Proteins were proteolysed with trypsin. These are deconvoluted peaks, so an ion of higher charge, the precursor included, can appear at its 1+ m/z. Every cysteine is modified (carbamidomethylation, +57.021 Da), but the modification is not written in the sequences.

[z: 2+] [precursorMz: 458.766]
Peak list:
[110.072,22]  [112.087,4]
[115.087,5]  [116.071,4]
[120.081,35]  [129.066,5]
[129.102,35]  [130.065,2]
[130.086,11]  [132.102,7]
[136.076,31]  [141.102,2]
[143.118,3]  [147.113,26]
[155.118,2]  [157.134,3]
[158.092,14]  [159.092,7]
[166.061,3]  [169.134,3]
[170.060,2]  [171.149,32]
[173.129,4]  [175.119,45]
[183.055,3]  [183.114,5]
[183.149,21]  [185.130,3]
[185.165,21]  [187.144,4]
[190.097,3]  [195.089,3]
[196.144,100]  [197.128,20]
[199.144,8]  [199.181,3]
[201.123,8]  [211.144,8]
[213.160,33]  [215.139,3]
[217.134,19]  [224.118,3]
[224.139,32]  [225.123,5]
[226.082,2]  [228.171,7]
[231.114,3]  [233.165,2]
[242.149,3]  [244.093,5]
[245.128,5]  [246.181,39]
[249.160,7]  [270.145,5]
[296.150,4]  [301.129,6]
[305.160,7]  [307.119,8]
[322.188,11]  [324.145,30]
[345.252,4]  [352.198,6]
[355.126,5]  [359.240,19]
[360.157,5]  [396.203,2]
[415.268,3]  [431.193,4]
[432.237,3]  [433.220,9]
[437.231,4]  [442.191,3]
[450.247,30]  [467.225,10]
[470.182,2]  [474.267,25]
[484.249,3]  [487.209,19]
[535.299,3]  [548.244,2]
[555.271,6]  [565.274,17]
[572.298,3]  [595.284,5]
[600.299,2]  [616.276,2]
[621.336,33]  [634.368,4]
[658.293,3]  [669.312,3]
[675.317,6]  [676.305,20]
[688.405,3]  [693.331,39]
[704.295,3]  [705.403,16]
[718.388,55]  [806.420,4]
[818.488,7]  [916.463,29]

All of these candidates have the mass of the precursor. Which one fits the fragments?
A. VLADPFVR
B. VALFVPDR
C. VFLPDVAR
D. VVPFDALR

Candidate D.

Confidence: fairly confident
Peak identities:
ion	m/z
y1 +R	175.119
y3 +AL	359.240
y4 +D	474.267
y5 +F	621.336
y6 +P	718.388
b2 +VV	199.144
y1-17	158.092
a2	171.149
PFD internal	360.157
PFDA internal	431.193
R-17 immonium	112.087
F immonium	120.081